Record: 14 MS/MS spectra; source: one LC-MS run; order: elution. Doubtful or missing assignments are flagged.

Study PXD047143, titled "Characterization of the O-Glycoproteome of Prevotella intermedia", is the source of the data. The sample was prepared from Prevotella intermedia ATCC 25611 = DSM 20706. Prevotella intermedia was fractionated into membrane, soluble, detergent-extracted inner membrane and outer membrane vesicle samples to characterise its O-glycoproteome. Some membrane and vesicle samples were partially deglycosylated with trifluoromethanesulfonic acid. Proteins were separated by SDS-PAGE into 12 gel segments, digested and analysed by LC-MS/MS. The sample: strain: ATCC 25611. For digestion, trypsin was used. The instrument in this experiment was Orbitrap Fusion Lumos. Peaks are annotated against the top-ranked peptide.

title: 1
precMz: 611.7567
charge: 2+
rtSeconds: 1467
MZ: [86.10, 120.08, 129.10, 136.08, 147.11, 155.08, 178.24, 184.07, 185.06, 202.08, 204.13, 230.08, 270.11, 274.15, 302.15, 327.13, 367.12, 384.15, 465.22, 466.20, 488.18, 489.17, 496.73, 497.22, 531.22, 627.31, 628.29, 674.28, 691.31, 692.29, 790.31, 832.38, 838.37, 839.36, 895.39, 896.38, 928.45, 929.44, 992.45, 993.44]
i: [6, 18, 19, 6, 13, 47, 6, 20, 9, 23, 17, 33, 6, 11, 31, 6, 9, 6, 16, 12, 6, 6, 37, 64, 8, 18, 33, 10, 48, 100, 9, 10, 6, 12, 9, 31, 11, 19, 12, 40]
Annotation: 120.08 Imm-F, 129.10 y1-H2O, 147.11 y1, 155.08 int PG, 202.08 a2, 204.13 y2, 230.08 b2, 270.11 int DPG, 302.15 int PGF, 327.13 b3, 367.12 b4-NH3, 384.15 b4, 465.22 y9-CH4SO++, 466.20 y4, 489.17 int PQ(deam)M(ox)D, 497.22 y9++, 531.22 b5, 628.29 y6-CH4SO, 674.28 y6-H2O, 692.29 y6, 832.38 y8-CH4SO, 839.36 y7, 896.38 y8, 929.44 y9-CH4SO, 993.44 y9
Top hit: NDPGFPQ(deam)M(ox)DGK 0.98
Theoretical neutral mass: 1221.4972 Da
Share of listed intensity explained: 73%
Bonds covered: 7 of 10

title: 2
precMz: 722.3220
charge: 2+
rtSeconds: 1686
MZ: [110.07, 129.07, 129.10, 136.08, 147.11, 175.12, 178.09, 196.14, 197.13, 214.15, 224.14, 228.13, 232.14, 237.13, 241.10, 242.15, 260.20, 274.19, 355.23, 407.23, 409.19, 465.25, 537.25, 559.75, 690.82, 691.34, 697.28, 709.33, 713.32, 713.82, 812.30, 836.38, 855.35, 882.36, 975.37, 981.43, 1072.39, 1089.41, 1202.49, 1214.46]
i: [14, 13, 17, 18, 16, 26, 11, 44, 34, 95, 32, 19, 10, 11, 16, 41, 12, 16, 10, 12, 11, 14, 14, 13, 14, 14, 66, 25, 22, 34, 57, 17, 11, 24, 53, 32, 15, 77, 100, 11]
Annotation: 136.08 Imm-Y, 175.12 y1, 214.15 a2, 224.14 b2-H2O, 228.13 int LN, 242.15 b2, 355.23 b3, 409.19 y3, 537.25 y4, 697.28 y5, 713.32 prec-H2O++, 713.82 prec-H2O++ iso1, 812.30 y6, 975.37 y7, 1072.39 y8-NH3, 1089.41 y8, 1202.49 y9
Top hit: QILNYDC(cam)QM(diox)AR 0.75; else QIINYDC(cam)QM(diox)AR 0.10
Leucine and isoleucine cannot be told apart here.

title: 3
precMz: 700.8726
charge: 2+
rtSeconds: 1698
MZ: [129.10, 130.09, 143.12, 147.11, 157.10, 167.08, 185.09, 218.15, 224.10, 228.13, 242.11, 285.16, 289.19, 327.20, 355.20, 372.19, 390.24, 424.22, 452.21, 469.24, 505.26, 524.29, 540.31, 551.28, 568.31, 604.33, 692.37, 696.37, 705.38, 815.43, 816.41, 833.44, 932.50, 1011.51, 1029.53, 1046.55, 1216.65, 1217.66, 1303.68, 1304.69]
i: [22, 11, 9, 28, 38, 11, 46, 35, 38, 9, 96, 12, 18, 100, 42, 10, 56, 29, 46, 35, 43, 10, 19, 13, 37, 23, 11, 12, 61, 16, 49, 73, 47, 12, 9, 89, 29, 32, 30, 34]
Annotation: 129.10 y1-H2O, 130.09 y1-NH3, 147.11 y1, 157.10 a2, 167.08 b2-H2O, 185.09 b2, 218.15 y2, 224.10 b3-H2O, 228.13 int IN, 242.11 b3, 285.16 int GIN, 289.19 y3, 327.20 a4, 355.20 b4, 372.19 int SGIN, 390.24 y4, 452.21 b5-NH3, 469.24 b5, 505.26 y5, 540.31 a6, 551.28 b6-NH3, 568.31 b6, 604.33 y6, 692.37 prec-NH3++, 696.37 b7, 705.38 y7, 815.43 y8-H2O, 816.41 y8-NH3, 833.44 y8, 932.50 y9, 1011.51 b10, 1029.53 y10-NH3, 1046.55 y10, 1216.65 y12, 1217.66 y12 iso1, 1303.68 y13, 1304.69 y13 iso1
Top hit: PSGINVQTVDTAAK 0.99
Theoretical neutral mass: 1399.7307 Da
Share of listed intensity explained: 96%
Bonds covered: 13 of 13

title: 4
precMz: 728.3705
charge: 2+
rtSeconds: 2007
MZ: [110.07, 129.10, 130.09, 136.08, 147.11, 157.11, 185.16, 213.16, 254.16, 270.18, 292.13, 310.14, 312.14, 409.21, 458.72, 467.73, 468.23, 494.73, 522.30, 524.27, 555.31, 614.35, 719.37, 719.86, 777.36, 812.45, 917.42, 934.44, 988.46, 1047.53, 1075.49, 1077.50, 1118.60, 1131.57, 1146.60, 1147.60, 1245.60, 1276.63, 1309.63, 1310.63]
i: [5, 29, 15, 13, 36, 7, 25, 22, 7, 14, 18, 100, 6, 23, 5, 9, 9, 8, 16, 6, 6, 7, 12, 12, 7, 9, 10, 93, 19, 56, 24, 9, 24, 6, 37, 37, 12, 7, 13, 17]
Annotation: 129.10 y1-H2O, 130.09 y1-NH3, 136.08 Imm-Y, 147.11 y1, 185.16 int LV-CO, 213.16 int LV, 254.16 b2, 292.13 y2-H2O, 310.14 y2, 409.21 y3, 458.72 b8-H2O++, 467.73 b8++, 468.23 b8++ iso1, 522.30 y4, 524.27 b9++, 555.31 b5, 719.37 prec-H2O++, 719.86 prec-NH3++, 917.42 b8-NH3, 934.44 b8, 1047.53 b9, 1118.60 a10, 1146.60 b10, 1147.60 b10 iso1, 1309.63 b11, 1310.63 b11 iso1
Top hit: RPGLMYTDLVM(diox)K 0.90
Theoretical neutral mass: 1454.7262 Da
Share of listed intensity explained: 82%
Bonds covered: 6 of 11

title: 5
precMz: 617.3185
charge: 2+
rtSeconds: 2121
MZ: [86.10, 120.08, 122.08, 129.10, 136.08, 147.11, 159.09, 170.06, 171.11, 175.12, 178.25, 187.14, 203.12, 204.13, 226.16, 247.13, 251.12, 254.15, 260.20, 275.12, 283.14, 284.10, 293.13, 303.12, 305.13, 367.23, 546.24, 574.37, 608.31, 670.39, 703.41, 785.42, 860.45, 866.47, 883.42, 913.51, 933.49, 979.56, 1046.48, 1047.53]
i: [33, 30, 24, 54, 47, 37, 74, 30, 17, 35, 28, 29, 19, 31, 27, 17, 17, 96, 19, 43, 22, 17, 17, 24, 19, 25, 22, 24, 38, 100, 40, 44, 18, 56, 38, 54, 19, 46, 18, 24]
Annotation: 120.08 Imm-F, 129.10 y1-H2O, 147.11 y1, 204.13 y2, 293.13 a2, 303.12 b2-H2O, 546.24 b4-H2O, 608.31 prec-H2O++, 670.39 y7, 785.42 y8, 913.51 y9
Top hit: (ac)-FMKDPAAQVGK 0.40

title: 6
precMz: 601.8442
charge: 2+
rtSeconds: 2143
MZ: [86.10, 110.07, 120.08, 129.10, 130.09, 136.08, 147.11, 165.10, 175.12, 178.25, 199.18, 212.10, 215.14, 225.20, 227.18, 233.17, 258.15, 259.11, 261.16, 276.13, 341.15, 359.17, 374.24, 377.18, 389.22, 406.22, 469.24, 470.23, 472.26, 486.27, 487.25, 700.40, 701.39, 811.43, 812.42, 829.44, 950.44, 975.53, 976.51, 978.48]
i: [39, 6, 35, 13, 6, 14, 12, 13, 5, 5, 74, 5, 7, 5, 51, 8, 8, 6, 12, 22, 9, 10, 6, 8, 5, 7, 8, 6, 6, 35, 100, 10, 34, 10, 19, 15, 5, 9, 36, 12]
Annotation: 86.10 Imm-L/I, 120.08 Imm-F, 129.10 y1-H2O, 130.09 y1-NH3, 147.11 y1, 199.18 a2, 212.10 int PN, 215.14 int TI, 227.18 b2, 258.15 y2-H2O, 276.13 int FQ, 341.15 int PNQ(deam), 359.17 int FQT-H2O, 374.24 b3, 377.18 int FQT, 389.22 int LFQ, 406.22 y7-H2O++, 469.24 y4-H2O, 470.23 y4-NH3, 487.25 y4, 701.39 y6, 811.43 y7-H2O, 812.42 y7-NH3, 829.44 y7, 976.51 y8
Top hit: ILFQTIPNQ(deam)K 0.65; else ILFQTIPN(deam)QK 0.25
The doubt is over which residue is modified.

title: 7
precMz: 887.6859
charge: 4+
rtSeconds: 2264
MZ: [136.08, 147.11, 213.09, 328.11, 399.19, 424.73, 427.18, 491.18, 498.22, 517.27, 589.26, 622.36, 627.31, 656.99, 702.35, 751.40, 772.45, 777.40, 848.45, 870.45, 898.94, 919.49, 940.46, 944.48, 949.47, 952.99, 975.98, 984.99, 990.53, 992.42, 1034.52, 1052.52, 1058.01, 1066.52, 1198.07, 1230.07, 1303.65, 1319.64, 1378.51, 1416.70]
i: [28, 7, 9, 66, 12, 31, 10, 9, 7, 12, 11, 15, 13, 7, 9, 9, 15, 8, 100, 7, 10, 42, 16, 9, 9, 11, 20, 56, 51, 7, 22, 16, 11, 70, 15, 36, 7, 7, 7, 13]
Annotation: no ion series assigned
Top hit: unidentified

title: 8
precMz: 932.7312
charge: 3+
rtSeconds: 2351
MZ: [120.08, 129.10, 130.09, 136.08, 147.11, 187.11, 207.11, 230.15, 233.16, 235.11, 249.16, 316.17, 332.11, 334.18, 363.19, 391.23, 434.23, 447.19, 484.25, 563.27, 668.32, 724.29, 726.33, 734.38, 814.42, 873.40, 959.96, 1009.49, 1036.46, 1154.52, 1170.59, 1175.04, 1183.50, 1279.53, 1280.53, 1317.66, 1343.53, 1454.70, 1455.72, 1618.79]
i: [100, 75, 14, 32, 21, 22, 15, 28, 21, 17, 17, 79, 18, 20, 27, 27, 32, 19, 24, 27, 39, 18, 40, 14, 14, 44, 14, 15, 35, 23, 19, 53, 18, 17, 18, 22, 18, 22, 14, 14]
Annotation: 120.08 Imm-F, 129.10 y1-H2O, 130.09 y1-NH3, 136.08 Imm-Y, 147.11 y1, 230.15 b2, 363.19 y3, 434.23 y4, 447.19 int PGYE, 563.27 y5, 724.29 int PGYENY, 726.33 y6, 873.40 y7, 1036.46 y8, 1154.52 b10, 1183.50 y9, 1279.53 y10-CH4SO, 1280.53 y10-CH4SO iso1, 1343.53 y10
Top hit: TKPGYENYSNLN(deam)AC(cam)M(ox)YFYEASEK 0.90
Theoretical neutral mass: 2795.1731 Da
Share of listed intensity explained: 55%
Bonds covered: 11 of 22

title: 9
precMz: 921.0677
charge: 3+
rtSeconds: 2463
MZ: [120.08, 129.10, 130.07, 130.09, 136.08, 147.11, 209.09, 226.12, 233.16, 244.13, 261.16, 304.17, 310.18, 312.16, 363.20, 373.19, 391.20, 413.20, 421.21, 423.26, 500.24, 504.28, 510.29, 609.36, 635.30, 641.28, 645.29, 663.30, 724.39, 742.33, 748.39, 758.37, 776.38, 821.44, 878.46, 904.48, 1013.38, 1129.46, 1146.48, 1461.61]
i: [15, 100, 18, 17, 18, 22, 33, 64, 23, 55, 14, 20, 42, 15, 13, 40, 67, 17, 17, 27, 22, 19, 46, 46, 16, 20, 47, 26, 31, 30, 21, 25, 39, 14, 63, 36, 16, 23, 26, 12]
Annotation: 120.08 Imm-F, 129.10 y1-H2O, 130.09 y1-NH3, 136.08 Imm-Y, 147.11 y1, 226.12 b2-H2O, 233.16 int FI-CO, 244.13 b2, 261.16 int FI, 310.18 y2, 363.20 a3, 373.19 b3-H2O, 391.20 b3, 421.21 y3-H2O, 504.28 b4, 641.28 y5, 742.33 y6, 1129.46 y18++, 1146.48 y8, 1461.61 y11
Top hit: DKFIVDDENSHDTVW(diox)WTSDEYK 0.20; else DKFIVDDENSHDTVWW(diox)TSDEYK 0.20
The doubt is over which residue is modified.

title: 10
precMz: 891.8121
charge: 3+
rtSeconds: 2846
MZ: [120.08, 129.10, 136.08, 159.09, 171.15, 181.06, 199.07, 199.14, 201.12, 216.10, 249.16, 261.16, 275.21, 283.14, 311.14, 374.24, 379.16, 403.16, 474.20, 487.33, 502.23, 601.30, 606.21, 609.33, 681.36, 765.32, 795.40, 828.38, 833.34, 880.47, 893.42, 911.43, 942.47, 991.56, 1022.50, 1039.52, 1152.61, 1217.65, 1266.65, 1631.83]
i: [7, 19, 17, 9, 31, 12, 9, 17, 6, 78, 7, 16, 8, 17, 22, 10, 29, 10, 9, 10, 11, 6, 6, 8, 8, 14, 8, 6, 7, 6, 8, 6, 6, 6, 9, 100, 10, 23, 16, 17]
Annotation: 129.10 y1-H2O, 136.08 Imm-Y, 159.09 Imm-W, 171.15 a2, 199.14 b2, 261.16 y3, 374.24 y4, 403.16 int TDW, 487.33 y5, 502.23 int VTDW, 601.30 b5, 609.33 y11++, 880.47 y16++, 991.56 y9, 1217.65 y11, 1631.83 y15
Top hit: VVTDWVTIKPN(deam)TTPENYNILIGGK 0.85
Theoretical neutral mass: 2672.4061 Da
Share of listed intensity explained: 34%
Bonds covered: 9 of 23

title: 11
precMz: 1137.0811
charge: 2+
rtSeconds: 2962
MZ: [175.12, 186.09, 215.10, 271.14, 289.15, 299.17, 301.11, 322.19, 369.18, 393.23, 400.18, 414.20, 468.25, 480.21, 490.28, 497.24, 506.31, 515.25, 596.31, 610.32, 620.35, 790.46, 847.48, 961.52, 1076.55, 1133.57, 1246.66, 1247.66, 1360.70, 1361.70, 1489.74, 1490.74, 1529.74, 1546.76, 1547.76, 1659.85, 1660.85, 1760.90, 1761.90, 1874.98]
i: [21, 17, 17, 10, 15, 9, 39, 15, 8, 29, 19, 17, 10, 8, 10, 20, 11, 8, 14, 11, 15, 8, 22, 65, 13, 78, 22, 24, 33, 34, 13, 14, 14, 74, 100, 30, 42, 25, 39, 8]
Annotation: 175.12 y1, 186.09 int GQ, 215.10 b2, 299.17 int GQL, 301.11 int N(deam)GQ, 322.19 y2, 393.23 y3, 400.18 b4, 414.20 int N(deam)GQL, 506.31 y4, 596.31 b6-H2O, 620.35 y5, 790.46 y7, 847.48 y8, 961.52 y9, 1076.55 y10, 1133.57 y11, 1246.66 y12, 1247.66 y12 iso1, 1360.70 y13, 1361.70 y13 iso1, 1489.74 y14, 1490.74 y14 iso1, 1529.74 y15-NH3, 1546.76 y15, 1547.76 y15 iso1, 1659.85 y16, 1660.85 y16 iso1, 1760.90 y17, 1761.90 y17 iso1
Top hit: VN(deam)GQLTLGENIGDNGGLNIAFR 0.90; else VNGQ(deam)LTLGENIGDNGGLNIAFR 0.05
The doubt is over which residue is modified.
Theoretical neutral mass: 2272.1448 Da
Share of listed intensity explained: 89%
Bonds covered: 18 of 21

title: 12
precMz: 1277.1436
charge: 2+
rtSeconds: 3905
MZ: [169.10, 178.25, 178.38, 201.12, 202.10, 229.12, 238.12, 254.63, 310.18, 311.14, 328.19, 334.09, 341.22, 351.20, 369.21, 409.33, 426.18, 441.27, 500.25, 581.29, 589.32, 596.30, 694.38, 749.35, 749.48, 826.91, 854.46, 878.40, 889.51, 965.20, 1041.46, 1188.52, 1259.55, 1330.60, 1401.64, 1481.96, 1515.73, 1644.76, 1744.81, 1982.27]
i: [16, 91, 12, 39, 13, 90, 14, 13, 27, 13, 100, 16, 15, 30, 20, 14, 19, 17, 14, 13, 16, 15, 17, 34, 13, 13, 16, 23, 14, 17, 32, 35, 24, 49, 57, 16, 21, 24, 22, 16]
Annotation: 169.10 int PA, 201.12 a2, 229.12 b2, 310.18 b3-H2O, 311.14 int FY, 328.19 b3, 369.21 int LPAS, 441.27 b4, 589.32 y5, 749.35 y6, 878.40 y7, 1041.46 y8, 1188.52 y9, 1259.55 y10, 1330.60 y11, 1401.64 y12, 1744.81 y15
Top hit: EVVLPASITEIAAAFYEC(cam)GE(me)LEK 0.45; else EVVLPASITEIAAAFYEC(cam)GELE(me)K 0.45
The doubt is over which residue is modified.

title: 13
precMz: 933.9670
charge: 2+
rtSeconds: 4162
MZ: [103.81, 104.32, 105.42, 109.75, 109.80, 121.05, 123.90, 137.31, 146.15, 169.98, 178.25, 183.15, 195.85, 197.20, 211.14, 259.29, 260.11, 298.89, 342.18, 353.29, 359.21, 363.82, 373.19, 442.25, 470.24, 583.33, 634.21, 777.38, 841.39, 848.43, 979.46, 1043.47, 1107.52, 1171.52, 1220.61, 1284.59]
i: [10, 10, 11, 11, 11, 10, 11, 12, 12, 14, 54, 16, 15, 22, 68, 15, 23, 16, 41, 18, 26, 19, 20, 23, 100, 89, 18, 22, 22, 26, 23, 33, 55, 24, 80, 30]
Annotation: 183.15 a2, 211.14 b2, 260.11 int MQ, 342.18 b3, 442.25 a4, 470.24 b4, 583.33 b5, 777.38 y7-CH4SO, 841.39 y7, 848.43 y8-CH4SO, 979.46 y9-CH4SO, 1043.47 y9, 1107.52 y10-CH4SO, 1171.52 y10, 1220.61 y11-CH4SO
Top hit: (+26)-LAMQIIQMAGM(ox)YLGER 0.40

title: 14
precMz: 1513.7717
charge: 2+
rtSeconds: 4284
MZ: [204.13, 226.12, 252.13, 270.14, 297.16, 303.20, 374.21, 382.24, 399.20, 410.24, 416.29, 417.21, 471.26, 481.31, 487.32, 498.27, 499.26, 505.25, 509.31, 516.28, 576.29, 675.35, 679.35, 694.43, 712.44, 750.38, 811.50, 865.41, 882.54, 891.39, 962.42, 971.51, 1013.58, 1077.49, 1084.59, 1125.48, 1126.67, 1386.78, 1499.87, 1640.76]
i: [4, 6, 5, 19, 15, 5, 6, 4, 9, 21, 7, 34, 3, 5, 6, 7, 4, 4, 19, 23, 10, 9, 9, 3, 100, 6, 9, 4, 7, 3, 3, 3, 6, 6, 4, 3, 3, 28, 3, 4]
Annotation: 204.13 y2, 226.12 int PQ, 252.13 b2-H2O, 270.14 b2, 297.16 int PQA, 303.20 y3, 374.21 int IPY, 399.20 b3-H2O, 410.24 int PQAL, 416.29 y4, 417.21 b3, 487.32 y5, 498.27 b4-H2O, 499.26 b4-NH3, 505.25 int PYLM, 509.31 int PQALV, 516.28 b4, 576.29 int PYLMA, 675.35 int PYLMAV, 679.35 b5, 712.44 y7, 750.38 b6, 811.50 y8, 865.41 b7, 882.54 y9, 1013.58 y10, 1077.49 b9-H2O, 1126.67 y11, 1386.78 y13, 1499.87 y14, 1640.76 b14
Top hit: (ac)-LNFVYADETFNGNIPYLMAVPQALVGK 0.85
Theoretical neutral mass: 3025.5259 Da
Share of listed intensity explained: 92%
Bonds covered: 17 of 26